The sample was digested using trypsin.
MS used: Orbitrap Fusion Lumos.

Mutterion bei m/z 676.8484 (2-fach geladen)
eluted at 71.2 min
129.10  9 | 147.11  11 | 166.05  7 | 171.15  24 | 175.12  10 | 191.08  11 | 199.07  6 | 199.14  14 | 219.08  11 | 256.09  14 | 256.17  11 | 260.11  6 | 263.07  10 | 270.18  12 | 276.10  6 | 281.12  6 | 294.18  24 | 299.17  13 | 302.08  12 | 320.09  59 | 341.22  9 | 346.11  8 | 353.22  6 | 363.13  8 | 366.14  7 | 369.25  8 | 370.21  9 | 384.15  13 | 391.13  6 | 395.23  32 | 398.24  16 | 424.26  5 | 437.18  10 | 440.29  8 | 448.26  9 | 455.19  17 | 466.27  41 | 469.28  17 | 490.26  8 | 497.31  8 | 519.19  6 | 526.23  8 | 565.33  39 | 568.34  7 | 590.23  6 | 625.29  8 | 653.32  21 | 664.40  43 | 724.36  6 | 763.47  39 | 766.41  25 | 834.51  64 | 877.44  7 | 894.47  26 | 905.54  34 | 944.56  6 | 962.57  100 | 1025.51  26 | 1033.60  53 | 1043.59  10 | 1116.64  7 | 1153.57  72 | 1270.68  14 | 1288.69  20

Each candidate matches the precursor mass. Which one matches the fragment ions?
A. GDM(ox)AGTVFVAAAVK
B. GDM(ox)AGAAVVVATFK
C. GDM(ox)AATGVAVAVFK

B
Series b and y, matched ions: 7 for A, 15 for B and 6 for C.

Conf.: 0.99
Annotated peaks: 129.10 (y1-H2O), 147.11 (y1), 171.15 (internal VV-CO), 191.08 (internal M(ox)A-CO), 199.14 (internal VV), 219.08 (internal M(ox)A), 256.09 (b3-CH4SO), 263.07 (internal DM(ox)), 270.18 (internal AVV), 276.10 (internal M(ox)AG), 294.18 (y2), 299.17 (internal GAAV), 302.08 (b3-H2O), 320.09 (b3), 341.22 (internal AAVV), 363.13 (a4), 369.25 (internal AVVV), 384.15 (b5-CH4SO), 391.13 (b4), 395.23 (y3), 448.26 (y4-H2O), 455.19 (b6-CH4SO), 466.27 (y4), 519.19 (b6), 526.23 (b7-CH4SO), 565.33 (y5), 590.23 (b7), 625.29 (b8-CH4SO), 664.40 (y6), 724.36 (b9-CH4SO), 763.47 (y7), 834.51 (y8), 894.47 (b11-CH4SO), 905.54 (y9), 944.56 (y10-H2O), 962.57 (y10), 1033.60 (y11), 1116.64 (y12-CH4SO)